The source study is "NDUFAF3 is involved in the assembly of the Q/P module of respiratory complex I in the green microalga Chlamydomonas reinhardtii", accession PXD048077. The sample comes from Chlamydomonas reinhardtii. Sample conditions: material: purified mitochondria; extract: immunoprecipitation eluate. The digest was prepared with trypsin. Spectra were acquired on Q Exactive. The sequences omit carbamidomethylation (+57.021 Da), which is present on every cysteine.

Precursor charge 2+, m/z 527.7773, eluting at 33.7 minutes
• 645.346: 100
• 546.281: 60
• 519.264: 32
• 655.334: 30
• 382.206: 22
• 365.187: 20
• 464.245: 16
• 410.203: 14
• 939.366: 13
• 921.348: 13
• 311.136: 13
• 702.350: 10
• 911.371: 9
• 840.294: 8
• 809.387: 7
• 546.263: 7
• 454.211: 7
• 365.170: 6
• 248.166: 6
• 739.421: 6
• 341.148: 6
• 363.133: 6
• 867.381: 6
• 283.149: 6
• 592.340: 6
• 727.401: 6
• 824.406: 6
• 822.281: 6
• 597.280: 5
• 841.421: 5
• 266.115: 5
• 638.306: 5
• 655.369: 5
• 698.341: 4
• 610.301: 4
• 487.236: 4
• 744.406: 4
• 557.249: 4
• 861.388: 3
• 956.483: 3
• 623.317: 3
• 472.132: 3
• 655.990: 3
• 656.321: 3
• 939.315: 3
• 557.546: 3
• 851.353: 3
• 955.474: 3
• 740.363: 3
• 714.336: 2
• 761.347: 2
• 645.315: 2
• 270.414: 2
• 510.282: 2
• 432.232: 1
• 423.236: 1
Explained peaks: 432.232 is y3+ +WAR, 546.281 is y4+ +N, 645.346 is y5+ +V, 744.406 is y6+ +V, 955.474 is y8+ +D[-18.0106]N, 311.136 is b3+ +VD[-18.0106]N, 410.203 is b4+ +V, 623.317 is b6+ +VN, 809.387 is b7+ +W, 727.401 is y6-NH3+, 841.421 is y7-NH3+, 382.206 is a4+, 519.264 is precursor-NH3++, 956.483 is y8+ M+1
Top hit: VD[-18.0106]NVVNWAR
Probability: 90%
Also possible: none found
PTMs: dehydration on D2 | Calculated monoisotopic mass: 1053.5356 Da | Backbone bonds with an ion: 6 of 8 | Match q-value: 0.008 | Precursor neutral mass: 1053.540 Da | Order not shown by the fragments: D2-N3, A8-R9